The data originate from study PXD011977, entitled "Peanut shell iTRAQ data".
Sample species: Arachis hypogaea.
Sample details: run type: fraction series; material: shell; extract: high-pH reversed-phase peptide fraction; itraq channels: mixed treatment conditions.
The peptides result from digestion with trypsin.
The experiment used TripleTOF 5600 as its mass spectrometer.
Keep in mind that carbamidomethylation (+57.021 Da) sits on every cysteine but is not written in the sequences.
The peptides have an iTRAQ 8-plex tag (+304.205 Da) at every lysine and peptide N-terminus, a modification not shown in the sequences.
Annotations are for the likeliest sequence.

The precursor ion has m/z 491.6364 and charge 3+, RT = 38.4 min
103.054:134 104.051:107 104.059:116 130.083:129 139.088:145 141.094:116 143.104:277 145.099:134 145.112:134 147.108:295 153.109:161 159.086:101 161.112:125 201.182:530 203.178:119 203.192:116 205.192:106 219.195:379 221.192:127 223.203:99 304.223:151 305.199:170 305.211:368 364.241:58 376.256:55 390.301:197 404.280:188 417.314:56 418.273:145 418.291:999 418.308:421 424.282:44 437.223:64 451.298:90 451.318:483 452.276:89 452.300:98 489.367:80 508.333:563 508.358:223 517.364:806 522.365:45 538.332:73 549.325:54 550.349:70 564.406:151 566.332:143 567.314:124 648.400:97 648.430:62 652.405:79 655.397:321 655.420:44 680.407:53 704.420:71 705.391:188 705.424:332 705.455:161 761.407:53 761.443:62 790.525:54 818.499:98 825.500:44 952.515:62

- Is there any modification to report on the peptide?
  No modification to report.

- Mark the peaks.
  y1 = 451.32; y2 = 508.33; y3 = 655.40; y5 = 825.50; b1 = 418.29; b2 = 517.36; b3 = 648.40; b4 = 705.42; b5 = 818.50; a1 = 390.30; a2 = 489.37; imm. M = 104.05; cleaved tag = 305.21

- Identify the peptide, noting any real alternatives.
  IVMGLFGK
Estimated confidence: firm

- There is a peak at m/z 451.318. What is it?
  m/z: 451.318 | Ion: y1 | Description: the last residue (K), charge 1+